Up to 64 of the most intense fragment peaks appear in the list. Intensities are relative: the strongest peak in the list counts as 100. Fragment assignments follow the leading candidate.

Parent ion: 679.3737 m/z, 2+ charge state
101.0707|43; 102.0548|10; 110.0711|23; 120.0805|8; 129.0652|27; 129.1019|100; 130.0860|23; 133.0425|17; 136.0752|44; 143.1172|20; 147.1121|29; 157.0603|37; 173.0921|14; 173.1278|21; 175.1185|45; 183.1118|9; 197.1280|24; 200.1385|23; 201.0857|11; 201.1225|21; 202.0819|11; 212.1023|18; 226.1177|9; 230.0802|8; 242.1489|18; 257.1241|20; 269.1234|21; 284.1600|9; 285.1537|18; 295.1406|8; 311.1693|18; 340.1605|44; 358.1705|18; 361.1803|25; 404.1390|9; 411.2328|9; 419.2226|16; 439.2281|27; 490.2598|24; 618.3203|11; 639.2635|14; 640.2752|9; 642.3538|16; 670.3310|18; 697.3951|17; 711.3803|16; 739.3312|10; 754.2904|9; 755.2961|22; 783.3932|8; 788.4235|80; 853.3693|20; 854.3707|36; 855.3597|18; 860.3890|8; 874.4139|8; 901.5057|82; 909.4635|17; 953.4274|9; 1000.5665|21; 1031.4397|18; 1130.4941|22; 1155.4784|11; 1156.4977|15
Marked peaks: 147.1121: y1; 419.2226: y4; 490.2598: y5; 618.3203: y6; 788.4235: y8; 901.5057: y9; 1000.5665: y10; 129.0652: b2; 257.1241: b3; 358.1705: b4; 129.1019: y1-18; 130.0860: y1-17; 340.1605: b4-18; 439.2281: b5-18; 101.0707: a2
Candidates, best first:
1) AGQTVIGLQAGTNK	99%
Modifications: none; Mass error: -2.4 ppm; Protein: Calponin (MEDL_6215, A0A8S3Q8M1); Position in protein: 147-160; Species: Mytilus edulis; Observed mass: 1356.733 Da; Residues whose order the peaks leave open: A1-G2, G7-L8, G11-N13

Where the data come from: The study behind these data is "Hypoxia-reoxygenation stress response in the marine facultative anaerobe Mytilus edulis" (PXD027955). The sample derives from Mytilus edulis. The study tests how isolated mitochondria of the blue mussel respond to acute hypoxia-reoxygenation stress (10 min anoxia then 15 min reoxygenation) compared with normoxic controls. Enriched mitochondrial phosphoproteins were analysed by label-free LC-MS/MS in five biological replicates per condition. Conditions of this sample: material: digestive gland mitochondria; extract: phosphoprotein enrichment; treatment: hypoxia-reoxygenation (10 min anoxia, 15 min reoxygenation). The digest was prepared with trypsin. The spectra were recorded on Q Exactive.